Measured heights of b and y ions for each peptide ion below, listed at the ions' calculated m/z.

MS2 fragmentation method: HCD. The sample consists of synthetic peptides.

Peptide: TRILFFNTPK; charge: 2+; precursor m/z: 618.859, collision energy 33
```text
244.166|100 [y2]
892.504|39 [b7]
993.552|38 [b8]
631.393|26 [b5]
778.461|25 [b6]
147.113|16 [y1]
484.324|11 [b4]
345.213|10 [y3]
258.156|7 [b2]
753.393|6 [y6]
979.561|6 [y8]
606.325|5 [y5]
497.279|4 [b8^2]
866.477|4 [y7]
459.256|3 [y4]
371.240|2 [b3]
568.335|2 [y9^2]
389.734|1 [b6^2]
446.756|1 [b7^2]
```

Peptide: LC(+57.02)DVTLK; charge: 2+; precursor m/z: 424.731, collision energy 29
```text
735.371|100 [y6]
575.340|57 [y5]
361.245|22 [y3]
147.113|18 [y1]
460.313|18 [y4]
260.197|15 [y2]
274.122|13 [b2]
368.189|7 [y6^2]
389.149|7 [b3]
589.265|4 [b5]
488.217|1 [b4]
```

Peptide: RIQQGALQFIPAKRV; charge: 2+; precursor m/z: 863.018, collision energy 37
```text
570.372|100 [y5]
1155.663|100 [b10]
1042.579|76 [b9]
895.511|59 [b8]
767.452|41 [b7]
654.368|35 [b6]
274.187|29 [y2]
804.478|29 [b14^2]
958.583|29 [y8]
1071.667|29 [y9]
1199.726|29 [y11]
1451.848|29 [b13]
398.251|24 [b3]
830.525|24 [y7]
384.230|18 [b7^2]
448.259|18 [b8^2]
683.456|18 [y6]
1323.753|18 [b12]
1327.784|18 [y12]
1455.843|18 [y13]
270.192|12 [b2]
402.282|12 [y3]
```

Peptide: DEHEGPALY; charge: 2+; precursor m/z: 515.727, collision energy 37
```text
182.081|100 [y1]
736.290|87 [b7]
511.178|46 [b4]
568.200|44 [b5]
382.136|38 [b3]
295.165|16 [y2]
665.253|13 [b6]
849.374|10 [b8]
333.130|4 [b6^2]
```

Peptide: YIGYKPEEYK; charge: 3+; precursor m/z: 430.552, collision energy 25
```text
507.251|100 [y8^2]
665.314|80 [y5]
310.176|48 [y2]
277.155|23 [b2]
147.113|19 [y1]
397.208|18 [y6^2]
563.793|14 [y9^2]
793.409|11 [y6]
439.219|8 [y3]
333.161|3 [y5^2]
334.176|3 [b3]
478.740|3 [y7^2]
568.261|3 [y4]
490.740|2 [b8^2]
1013.494|1 [y8]
```

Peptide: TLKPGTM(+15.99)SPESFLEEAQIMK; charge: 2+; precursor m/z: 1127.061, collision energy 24
```text
955.947|100 [y17^2]
1019.995|32 [y18^2]
1910.887|17 [y17]
988.488|7 [b18^2]
1421.698|5 [y12]
278.153|4 [y2]
343.234|4 [b3]
391.237|4 [y3]
590.333|4 [y5]
1054.008|4 [b19^2]
1508.730|4 [y13]
215.139|3 [b2]
719.376|3 [y6]
832.423|3 [b8]
147.113|2 [y1]
440.287|2 [b4]
519.296|2 [y4]
598.356|2 [b6]
931.946|2 [b17^2]
961.502|2 [y8]
1076.537|2 [y19^2]
1195.603|2 [y10]
1534.746|2 [b14]
1734.825|2 [b16]
1862.884|2 [b17]
```

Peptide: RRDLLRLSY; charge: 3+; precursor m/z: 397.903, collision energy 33
```text
214.622|100 [b3^2]
182.081|47 [y1]
764.466|37 [y6]
269.113|20 [y2]
157.108|18 [b2^2]
651.382|18 [y5]
538.298|15 [y4]
327.706|12 [b5^2]
462.299|10 [b7^2]
879.493|7 [y7]
405.756|5 [b6^2]
654.405|4 [b5]
313.210|3 [b2]
428.236|2 [b3]
505.815|2 [b8^2]
```

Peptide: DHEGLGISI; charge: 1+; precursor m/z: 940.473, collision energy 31
```text
609.263|100 [b6]
253.093|80 [b2]
439.157|72 [b4]
382.136|65 [b3]
722.347|53 [b7]
552.241|47 [b5]
809.379|17 [b8]
219.134|6 [y2]
825.446|5 [y8]
688.388|4 [y7]
559.345|2 [y6]
```

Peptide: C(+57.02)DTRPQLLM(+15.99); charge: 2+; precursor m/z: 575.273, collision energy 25
```text
984.493|100 [b8]
166.053|92 [y1]
871.409|56 [b7]
279.137|43 [y2]
436.208|32 [b7^2]
492.750|29 [b8^2]
533.214|19 [b4]
758.325|14 [b6]
874.482|13 [y7]
617.333|12 [y5]
379.666|11 [b6^2]
276.065|10 [b2]
392.221|7 [y3]
```

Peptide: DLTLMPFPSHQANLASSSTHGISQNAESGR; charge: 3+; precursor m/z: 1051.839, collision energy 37
```text
330.166|100 [b3]
1018.491|68 [y10]
229.118|56 [b2]
848.386|45 [y8]
1155.550|24 [y11]
319.172|21 [y3]
1517.694|20 [y15]
633.295|14 [y6]
1588.731|14 [y16]
443.250|13 [b4]
761.354|13 [y7]
961.470|13 [y9]
175.119|11 [y1]
1886.895|11 [y19]
1168.552|10 [y23^2]
1256.598|10 [y12]
1343.630|10 [y13]
1430.662|10 [y14]
519.252|8 [y5]
578.279|8 [y11^2]
1701.815|8 [y17]
448.215|7 [y4]
634.311|7 [b11^2]
1290.613|7 [y25^2]
1815.858|6 [y18]
943.951|4 [y19^2]
1076.510|4 [y21^2]
```

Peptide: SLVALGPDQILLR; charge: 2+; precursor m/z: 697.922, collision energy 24
```text
911.531|100 [y8]
371.229|55 [b4]
854.509|44 [y7]
300.192|38 [b3]
201.123|28 [b2]
1024.615|23 [y9]
484.313|22 [b5]
1095.652|20 [y10]
512.811|14 [y9^2]
548.330|12 [y10^2]
597.864|12 [y11^2]
541.334|11 [b6]
456.269|8 [y8^2]
175.119|5 [y1]
288.203|4 [y2]
401.287|4 [y3]
427.758|4 [y7^2]
1194.720|4 [y11]
642.430|3 [y5]
514.371|2 [y4]
```